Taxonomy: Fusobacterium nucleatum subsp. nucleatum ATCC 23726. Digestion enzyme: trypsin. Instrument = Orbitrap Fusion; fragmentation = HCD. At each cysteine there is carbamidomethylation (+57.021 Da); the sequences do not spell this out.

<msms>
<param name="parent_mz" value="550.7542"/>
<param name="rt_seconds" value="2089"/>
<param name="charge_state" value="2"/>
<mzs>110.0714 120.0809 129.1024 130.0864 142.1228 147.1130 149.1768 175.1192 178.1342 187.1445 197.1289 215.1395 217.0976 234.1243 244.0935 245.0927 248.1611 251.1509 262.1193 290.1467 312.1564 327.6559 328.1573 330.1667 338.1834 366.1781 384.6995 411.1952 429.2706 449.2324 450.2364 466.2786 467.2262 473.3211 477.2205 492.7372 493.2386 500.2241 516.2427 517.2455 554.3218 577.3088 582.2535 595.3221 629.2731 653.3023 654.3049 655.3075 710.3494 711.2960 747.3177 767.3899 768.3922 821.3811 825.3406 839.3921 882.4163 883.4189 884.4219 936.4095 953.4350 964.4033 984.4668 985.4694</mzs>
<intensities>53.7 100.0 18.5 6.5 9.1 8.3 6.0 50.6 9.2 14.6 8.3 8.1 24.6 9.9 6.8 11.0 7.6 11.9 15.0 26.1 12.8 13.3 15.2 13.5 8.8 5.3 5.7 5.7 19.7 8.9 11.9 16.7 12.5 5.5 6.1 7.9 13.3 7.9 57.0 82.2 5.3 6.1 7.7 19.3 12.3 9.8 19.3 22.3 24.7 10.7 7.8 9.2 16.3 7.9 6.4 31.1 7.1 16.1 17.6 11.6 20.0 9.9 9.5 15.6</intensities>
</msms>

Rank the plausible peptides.
1. FNEDEYRK	99%

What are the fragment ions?
y_1 at 147.1130, y_3 at 466.2786, y_4 at 595.3221, y_5 at 710.3494, y_6 at 839.3921, y_7 at 953.4350, y_7++ at 477.2205, b_2 at 262.1193, y_1-H2O at 129.1024, y_1-NH3 at 130.0864, y_4-H2O at 577.3088, y_6-H2O at 821.3811, y_6-H2O++ at 411.1952, y_7-NH3 at 936.4095, b_2-NH3 at 245.0927, a_2 at 234.1243, imm. F at 120.0809